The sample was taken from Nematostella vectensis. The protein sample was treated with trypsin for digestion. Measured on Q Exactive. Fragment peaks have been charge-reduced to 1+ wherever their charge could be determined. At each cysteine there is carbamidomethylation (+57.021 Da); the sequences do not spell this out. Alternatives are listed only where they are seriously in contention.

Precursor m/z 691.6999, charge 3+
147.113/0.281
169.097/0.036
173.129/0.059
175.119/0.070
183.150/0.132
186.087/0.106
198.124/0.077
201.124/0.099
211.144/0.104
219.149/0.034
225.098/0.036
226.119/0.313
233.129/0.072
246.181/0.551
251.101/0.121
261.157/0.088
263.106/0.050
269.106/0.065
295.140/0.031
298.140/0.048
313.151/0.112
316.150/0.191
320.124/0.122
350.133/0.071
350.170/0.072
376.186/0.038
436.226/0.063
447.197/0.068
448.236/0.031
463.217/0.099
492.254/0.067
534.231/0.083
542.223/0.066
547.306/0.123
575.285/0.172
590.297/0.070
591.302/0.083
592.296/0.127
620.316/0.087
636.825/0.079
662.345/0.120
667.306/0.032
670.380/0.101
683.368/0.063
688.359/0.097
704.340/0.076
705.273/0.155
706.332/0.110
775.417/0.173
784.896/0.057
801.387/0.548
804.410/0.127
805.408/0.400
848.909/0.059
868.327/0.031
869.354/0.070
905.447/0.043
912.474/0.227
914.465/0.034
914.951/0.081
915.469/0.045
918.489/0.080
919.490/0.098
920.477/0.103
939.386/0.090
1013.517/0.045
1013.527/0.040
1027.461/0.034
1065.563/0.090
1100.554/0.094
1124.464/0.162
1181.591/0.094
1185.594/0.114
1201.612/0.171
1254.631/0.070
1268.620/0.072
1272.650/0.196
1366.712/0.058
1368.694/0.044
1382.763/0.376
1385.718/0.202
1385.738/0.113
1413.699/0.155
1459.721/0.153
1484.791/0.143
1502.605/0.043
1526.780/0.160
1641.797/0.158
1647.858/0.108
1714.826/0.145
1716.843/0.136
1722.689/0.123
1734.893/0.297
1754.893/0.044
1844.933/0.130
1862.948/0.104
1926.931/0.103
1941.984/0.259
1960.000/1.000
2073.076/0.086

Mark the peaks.
y_18 1960.00 | y_2 246.18 | int. PQ 226.12 | y_16 1734.89 | y_1 147.11 | y_18-18 1941.98 | y_8 912.47 | y_13 1385.72 | y_12 1272.65 | y_7 775.42 | int. PQSYV 575.29 | y_11 1201.61 | b_14 1526.78 | y_14 1484.79 | a_2 183.15 | y_17-18 1844.93 | y_11-18(2+) 592.30 | b_15-18(2+) 804.41 | y_5 547.31 | int. SY 251.10 | y_6 662.35 | int. PQS 313.15 | y_15 1647.86 | y_17 1862.95 | b_2 211.14 | b_6 688.36 | y_10 1100.55 | parent 2073.08 | y_12(2+) 636.83 | int. PQ-28 198.12 | int. SYV 350.17 | y_12-18 1254.63 | y_13-17 1368.69 | b_17-18(2+) 905.45 | y_9 1013.53 | b_17(2+) 914.47 | int. PQS-18 295.14 | y_4 448.24

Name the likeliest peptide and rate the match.
IPQSYVIATSTHIDVSDVK, high, 99%

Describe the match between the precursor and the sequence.
With a calculated m/z of 691.7003, the error comes to -0.5 ppm.

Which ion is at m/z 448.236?
Assignment for m/z 448.236: y_4, i.e. the last 4 residues (SDVK), charge 1+.

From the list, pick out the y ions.
y1, y2, y4, y5, y6, y7, y8, y9, y10, y11, y12, y13, y14, y15, y16, y17 and y18.

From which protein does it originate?
Large ribosomal subunit protein eL6 (NEMVEDRAFT_v1g236919, A7S4S4), residues 145 to 163.